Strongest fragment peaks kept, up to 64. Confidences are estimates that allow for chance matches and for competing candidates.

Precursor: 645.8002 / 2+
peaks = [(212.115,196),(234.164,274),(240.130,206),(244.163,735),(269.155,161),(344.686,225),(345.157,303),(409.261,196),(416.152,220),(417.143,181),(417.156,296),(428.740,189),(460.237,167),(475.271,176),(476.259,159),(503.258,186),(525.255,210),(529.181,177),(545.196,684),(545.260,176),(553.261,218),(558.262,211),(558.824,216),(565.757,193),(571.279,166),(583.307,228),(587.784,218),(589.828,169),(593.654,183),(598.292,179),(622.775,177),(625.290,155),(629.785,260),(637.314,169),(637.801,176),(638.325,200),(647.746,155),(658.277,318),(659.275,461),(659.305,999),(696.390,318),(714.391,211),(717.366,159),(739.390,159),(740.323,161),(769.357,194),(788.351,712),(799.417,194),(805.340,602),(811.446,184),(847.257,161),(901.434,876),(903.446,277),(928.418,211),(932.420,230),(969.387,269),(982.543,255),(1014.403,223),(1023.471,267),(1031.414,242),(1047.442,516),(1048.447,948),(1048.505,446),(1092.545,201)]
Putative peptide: GNAFIEHYDPK, probability 99%
Calculated mass: 1289.6041 Da
Error: -14.1 ppm
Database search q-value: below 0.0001
Order taken from the database: G1-A3, P10-K11
Peak identities: y(2) = 244.163 | int(HYD) = 416.152 | b(5) = 503.258 | int(EHYD) = 545.196 | y(5) = 659.305 | b(7) = 769.357 | y(6) = 788.351 | y(7) = 901.434 | b(8) = 932.420 | b(9) = 1047.442 | y(8) = 1048.505

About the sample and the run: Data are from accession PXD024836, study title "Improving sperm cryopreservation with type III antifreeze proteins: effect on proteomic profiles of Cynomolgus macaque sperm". The proteins underwent trypsin digestion. Acquired on timsTOF Pro.